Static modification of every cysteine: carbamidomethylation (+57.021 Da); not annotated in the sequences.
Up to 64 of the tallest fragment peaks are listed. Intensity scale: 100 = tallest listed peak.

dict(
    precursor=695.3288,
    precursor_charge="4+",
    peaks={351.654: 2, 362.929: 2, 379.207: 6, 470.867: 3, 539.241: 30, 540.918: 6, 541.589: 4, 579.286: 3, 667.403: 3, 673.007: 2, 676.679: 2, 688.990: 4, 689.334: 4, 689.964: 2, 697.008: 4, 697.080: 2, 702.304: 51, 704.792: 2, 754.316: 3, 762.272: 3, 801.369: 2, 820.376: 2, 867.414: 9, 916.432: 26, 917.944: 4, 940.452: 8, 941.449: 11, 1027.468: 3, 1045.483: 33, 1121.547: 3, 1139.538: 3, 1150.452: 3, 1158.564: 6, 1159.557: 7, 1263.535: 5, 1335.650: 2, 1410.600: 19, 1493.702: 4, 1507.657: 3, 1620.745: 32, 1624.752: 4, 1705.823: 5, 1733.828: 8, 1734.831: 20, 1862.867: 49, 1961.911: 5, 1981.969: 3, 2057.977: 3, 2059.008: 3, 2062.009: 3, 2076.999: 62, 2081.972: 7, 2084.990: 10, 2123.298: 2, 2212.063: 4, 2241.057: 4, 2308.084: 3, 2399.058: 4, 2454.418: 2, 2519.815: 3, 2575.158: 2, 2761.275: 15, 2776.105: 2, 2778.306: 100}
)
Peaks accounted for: y3 +GFR (379.207), y4 +C (539.241), y5 +Y (702.304), y5^2 (351.654), y6 +K(+86.04) (916.432), y7 +E (1045.483), y8 +L (1158.564), y15^3 (673.007), b9 (1150.452), b10 +I (1263.535), b11 +F (1410.600), b11^3 (470.867), b12 +P (1507.657), b13 +L (1620.745), b13^3 (540.918), b14 +L (1733.828), b14^2 (867.414), b15 +E (1862.867), b16 +K(+86.04) (2076.999), y7-H2O (1027.468), b16-H2O (2059.008), a14 (1705.823), precursor (2778.306), internal PLLEK(+86.04) (667.403), y8 iso1 (1159.557)
Proposed peptide: THACYEHNHIFPLLEK(+86.04)YCGFR
Match probability: 0.90
Could also be: nothing close
Formula: C126H180N34O34S2
Calculated monoisotopic mass: 2777.2843 Da
Mass error: +0.7 ppm
Cleavages seen: 11 of 20
Protein's organism: Mus musculus
Measured neutral mass: 2777.286 Da

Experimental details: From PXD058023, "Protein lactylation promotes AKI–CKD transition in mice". Sample species: Mus musculus. Experimental condition: material: kidney. Protease for the digest: trypsin. The peptides were measured on timsTOF Pro. These are deconvoluted peaks, so an ion of higher charge, the precursor included, can appear at its 1+ m/z.